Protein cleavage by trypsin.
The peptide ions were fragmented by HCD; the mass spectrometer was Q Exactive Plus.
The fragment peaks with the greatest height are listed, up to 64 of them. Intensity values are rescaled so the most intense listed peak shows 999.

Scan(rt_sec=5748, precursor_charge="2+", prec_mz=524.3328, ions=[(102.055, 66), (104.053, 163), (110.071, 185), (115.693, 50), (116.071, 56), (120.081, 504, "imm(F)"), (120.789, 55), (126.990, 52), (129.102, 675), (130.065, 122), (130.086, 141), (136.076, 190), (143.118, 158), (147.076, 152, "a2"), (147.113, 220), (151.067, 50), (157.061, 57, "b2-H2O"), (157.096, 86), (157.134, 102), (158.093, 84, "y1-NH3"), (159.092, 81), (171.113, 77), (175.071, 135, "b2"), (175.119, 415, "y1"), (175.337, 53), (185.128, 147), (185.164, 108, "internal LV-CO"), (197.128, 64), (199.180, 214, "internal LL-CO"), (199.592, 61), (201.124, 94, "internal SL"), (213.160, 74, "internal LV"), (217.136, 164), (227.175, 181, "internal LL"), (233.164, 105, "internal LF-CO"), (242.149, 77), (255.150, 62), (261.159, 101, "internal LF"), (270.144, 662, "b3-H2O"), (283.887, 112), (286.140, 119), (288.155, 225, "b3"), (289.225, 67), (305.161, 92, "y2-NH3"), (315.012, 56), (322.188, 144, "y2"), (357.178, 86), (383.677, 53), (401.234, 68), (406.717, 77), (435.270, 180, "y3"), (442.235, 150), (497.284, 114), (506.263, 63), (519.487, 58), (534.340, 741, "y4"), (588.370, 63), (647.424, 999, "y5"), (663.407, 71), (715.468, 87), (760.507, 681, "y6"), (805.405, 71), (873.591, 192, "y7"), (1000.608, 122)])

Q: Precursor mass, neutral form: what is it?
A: The value is 1046.651 Da, the product of (m/z − 1.00728) and 2.

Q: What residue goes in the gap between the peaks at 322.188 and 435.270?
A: It works out to 113.082, which fits leucine or isoleucine (L/I) (residue mass 113.084).

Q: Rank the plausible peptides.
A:
1) SSLLLVLFR (prob. 99%)

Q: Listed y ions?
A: y1, y2, y3, y4, y5, y6 and y7.

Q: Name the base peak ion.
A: The ion y5 accounts for m/z 647.424: the last 5 residues (LVLFR), charge 1+.

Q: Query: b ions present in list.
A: b2 and b3.

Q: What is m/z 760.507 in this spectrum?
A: You are looking at y6 at m/z 760.507, which corresponds to the last 6 residues (LLVLFR), charge 1+.